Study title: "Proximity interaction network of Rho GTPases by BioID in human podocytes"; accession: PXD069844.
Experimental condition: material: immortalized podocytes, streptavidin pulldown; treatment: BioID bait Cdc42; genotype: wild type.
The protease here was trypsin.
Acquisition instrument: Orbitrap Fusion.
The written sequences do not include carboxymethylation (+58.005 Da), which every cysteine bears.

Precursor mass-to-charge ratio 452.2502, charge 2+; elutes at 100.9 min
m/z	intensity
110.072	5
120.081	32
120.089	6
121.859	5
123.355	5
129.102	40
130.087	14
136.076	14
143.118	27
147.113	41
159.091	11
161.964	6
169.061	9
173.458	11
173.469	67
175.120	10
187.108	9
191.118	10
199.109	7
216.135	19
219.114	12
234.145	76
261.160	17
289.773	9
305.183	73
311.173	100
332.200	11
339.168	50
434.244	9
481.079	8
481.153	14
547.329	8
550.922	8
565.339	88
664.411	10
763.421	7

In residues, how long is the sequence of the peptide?
9 amino acid residues.

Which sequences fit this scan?
[-17.0265]-QGAVLFASK
Posterior probability: 99%

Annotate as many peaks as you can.
120.081  immonium F
129.102  y(1)-H2O
130.087  y(1)-NH3
147.113  y(1)
169.061  b(2)
191.118  int(FA-CO)
216.135  y(2)-H2O
219.114  int(FA)
234.145  y(2)
261.160  int(LF)
305.183  y(3)
311.173  a(4)
332.200  int(LFA)
339.168  b(4)
434.244  b(5)-H2O
547.329  y(5)-H2O
565.339  y(5)
664.411  y(6)

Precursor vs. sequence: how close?
The calculated m/z is 452.2504, so the error is -0.4 ppm.

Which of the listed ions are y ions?
y1, y2, y3, y5 and y6.

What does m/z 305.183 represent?
Ion: y(3). m/z: 305.183. Corresponds to the last 3 residues (ASK), charge 1+.